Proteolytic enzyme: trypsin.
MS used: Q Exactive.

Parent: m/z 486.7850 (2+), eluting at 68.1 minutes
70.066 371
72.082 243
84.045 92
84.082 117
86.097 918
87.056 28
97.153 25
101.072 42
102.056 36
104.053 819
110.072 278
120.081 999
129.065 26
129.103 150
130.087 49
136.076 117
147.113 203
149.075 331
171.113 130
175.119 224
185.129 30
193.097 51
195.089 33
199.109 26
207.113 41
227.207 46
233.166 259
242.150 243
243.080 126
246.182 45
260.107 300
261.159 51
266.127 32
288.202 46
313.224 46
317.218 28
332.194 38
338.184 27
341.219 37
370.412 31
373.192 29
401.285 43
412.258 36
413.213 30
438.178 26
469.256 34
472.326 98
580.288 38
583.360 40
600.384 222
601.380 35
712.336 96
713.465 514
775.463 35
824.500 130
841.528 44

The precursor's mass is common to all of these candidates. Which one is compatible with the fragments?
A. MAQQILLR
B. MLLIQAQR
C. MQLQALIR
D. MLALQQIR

(C)
b and y ions matched in the spectrum: 4 for A, 2 for B, 9 for C and 3 for D.

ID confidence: high
Matched peaks: {"175.119": "y1", "288.202": "y2", "401.285": "y3", "472.326": "y4", "600.384": "y5", "713.465": "y6", "841.528": "y7", "260.107": "b2", "373.192": "b3", "583.360": "y5-NH3", "824.500": "y7-NH3", "243.080": "b2-NH3", "185.129": "int(AL)", "242.150": "int(QL)", "84.045": "imm(Q-NH3)", "86.097": "imm(L/I)", "101.072": "imm(Q)", "104.053": "imm(M)"}